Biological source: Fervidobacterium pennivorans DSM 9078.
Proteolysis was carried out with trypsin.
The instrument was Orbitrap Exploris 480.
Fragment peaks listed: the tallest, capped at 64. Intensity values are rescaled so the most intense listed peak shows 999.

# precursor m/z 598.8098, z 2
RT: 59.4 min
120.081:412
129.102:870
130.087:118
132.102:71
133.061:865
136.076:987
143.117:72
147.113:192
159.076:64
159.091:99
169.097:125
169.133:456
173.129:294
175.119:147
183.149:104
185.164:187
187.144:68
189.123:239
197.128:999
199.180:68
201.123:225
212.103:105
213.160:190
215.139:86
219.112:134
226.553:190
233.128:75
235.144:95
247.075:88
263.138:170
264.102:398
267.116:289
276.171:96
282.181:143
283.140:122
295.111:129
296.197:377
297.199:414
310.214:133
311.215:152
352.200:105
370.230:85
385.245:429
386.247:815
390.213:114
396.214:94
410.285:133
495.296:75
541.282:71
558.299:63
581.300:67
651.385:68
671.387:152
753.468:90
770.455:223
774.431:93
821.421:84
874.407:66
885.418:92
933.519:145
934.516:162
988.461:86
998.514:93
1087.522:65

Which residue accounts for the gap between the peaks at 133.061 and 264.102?
The residue mass of methionine (M) is 131.040, which matches the gap of 131.041.

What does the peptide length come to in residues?
Its length is 10 residues.

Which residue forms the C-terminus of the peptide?
Asparagine, i.e. N.

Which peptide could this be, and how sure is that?
FKNPAIVYMN
Confidence: 0.99

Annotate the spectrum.
120.081: imm F, 133.061: y1, 136.076: imm Y, 247.075: y2-NH3, 264.102: y2, 276.171: b2, 282.181: internal PAI, 283.140: internal NPA, 390.213: b3, 558.299: b5, 671.387: b6, 770.455: b7, 933.519: b8, 934.516: b8 isotope

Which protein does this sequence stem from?
Amino acid/amide ABC transporter substrate-binding protein, HAAT family (Ferpe_0633, H9UB69), residues 164 to 173.

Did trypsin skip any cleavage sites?
1 (after K2).

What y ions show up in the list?
y1 and y2.